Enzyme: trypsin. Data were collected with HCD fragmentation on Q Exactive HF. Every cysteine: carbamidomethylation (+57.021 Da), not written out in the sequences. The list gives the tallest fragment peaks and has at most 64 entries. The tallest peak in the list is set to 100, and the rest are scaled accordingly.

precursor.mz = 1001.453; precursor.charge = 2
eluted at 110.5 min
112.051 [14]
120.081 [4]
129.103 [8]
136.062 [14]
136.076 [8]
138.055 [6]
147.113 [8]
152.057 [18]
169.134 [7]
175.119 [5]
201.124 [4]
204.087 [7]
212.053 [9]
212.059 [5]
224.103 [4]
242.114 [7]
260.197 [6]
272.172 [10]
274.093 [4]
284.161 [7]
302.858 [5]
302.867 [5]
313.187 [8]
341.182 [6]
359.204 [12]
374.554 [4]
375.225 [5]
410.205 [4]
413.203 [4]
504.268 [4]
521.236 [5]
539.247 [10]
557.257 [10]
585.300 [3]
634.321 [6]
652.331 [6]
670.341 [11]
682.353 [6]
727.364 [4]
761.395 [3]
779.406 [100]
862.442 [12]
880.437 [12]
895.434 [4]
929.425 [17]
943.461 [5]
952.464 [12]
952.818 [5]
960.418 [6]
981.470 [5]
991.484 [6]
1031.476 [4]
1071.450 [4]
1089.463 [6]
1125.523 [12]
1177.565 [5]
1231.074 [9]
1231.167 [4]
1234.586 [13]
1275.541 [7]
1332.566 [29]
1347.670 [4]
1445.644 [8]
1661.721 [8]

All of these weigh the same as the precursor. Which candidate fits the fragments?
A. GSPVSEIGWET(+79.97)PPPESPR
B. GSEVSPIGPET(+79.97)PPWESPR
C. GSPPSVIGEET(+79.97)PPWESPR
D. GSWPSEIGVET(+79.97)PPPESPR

A = GSPVSEIGWET(+79.97)PPPESPR.

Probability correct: 99%
Identified fragments: y7 = 779.406; y11 = 1332.566; y16^2+ = 929.425; y11-H3PO4 = 1234.586; y16-H3PO4^2+ = 880.437; b11-H3PO4 = 1125.523; p-H3PO4^2+ = 952.464; y3 = 359.204; y8-H3PO4 = 862.442; b7 = 670.341; b6-H2O = 539.247; b6 = 557.257; y2 = 272.172; y12 = 1445.644; y14 = 1661.721; a4 = 313.187; y10 = 1275.541; int SPV = 284.161; b3 = 242.114; b4 = 341.182; y9-H3PO4 = 991.484; b7-H2O = 652.331; y6 = 682.353; y8 = 960.418; y9 = 1089.463; y10-H3PO4 = 1177.565; y1 = 175.119; b5-H2O = 410.205; b8 = 727.364; y12-H3PO4 = 1347.670; y9-H2O = 1071.450; b3-H2O = 224.103; int PVSE = 413.203; b9-H2O = 895.434; y5 = 585.300; y7-H2O = 761.395